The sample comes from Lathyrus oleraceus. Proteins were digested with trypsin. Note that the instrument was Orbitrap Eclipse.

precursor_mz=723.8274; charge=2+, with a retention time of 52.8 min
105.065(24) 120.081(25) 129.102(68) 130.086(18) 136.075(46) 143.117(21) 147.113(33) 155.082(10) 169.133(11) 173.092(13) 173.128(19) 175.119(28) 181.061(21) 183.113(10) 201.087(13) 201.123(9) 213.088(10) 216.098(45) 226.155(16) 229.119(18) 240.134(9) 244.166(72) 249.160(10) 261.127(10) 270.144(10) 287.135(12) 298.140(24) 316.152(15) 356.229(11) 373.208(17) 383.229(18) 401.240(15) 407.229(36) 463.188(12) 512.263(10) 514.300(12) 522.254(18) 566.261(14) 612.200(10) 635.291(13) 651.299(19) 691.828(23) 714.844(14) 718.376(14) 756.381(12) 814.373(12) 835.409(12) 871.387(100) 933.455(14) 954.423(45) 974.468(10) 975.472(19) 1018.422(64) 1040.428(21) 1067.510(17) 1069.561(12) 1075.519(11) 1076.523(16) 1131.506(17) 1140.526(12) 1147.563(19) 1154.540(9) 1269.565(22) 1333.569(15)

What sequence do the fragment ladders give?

With m/z 723.8274 and charge 2+, the precursor has a neutral mass of 1445.640 Da.

y ladder, read from the C-terminal end, beginning with water plus a proton (19.018):
y1 147.113: +128.095 = K
y2 244.166: +97.053 = P
y3 407.229: +163.063 = Y
y4 522.254: +115.025 = D
y5 651.299: +129.045 = E
y6 814.373: +163.074 = Y
y7 871.387: +57.014 = G
y8 1018.422: +147.035 = M(+15.99)
y9 1131.506: +113.084 = L/I
y11 1333.569: +202.063 = a mass that would fit A + M, or D + S
Subtracting the last y ion from MH+: 113.08 = L/I

From a start of one proton (1.007), the b ions read from the N-terminal end:
b2 229.119: +228.112 = a mass that would fit D + L/I, or E + V, or M + P
b3 316.152: +87.033 = S
b 1040.428: +724.276 = unidentified residues
What remains between the final b ion and the whole peptide (MH+, less water)? 388.21 = unidentified residues

Across the two ladders, b 229.119 to the complement of y 1333.569: 115.03 = possibly D

Combined: L<gap 115.03>SLM(ox)GYEDYPK. These steps give only the mass of each gap. L stands for leucine or isoleucine, which have the same mass.

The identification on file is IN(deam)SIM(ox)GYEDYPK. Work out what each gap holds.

115.03 Da is N(deam), whose residues add up to 115.027.
Its calculated mass is 1445.638 Da, and the precursor gives 1445.640.

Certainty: firm
Ions assigned: y1 (147.113), y2 (244.166), y3 (407.229), y4 (522.254), y5 (651.299), y6 (814.373), y7 (871.387), y8 (1018.422), y9 (1131.506), y9^2 (566.261), y11 (1333.569), b2 (229.119), b3 (316.152), b9 (1040.428), y1-H2O (129.102), y1-NH3 (130.086), y2-H2O (226.155), y8-CH4SO (954.423), y9-CH4SO (1067.510), y10-CH4SO (1154.540), y11-CH4SO (1269.565), b3-H2O (298.140), a2 (201.123), precursor-CH4SO^2 (691.828), int IM(ox) (261.127), int N(deam)SIM(ox) (463.188), Imm-Y (136.075)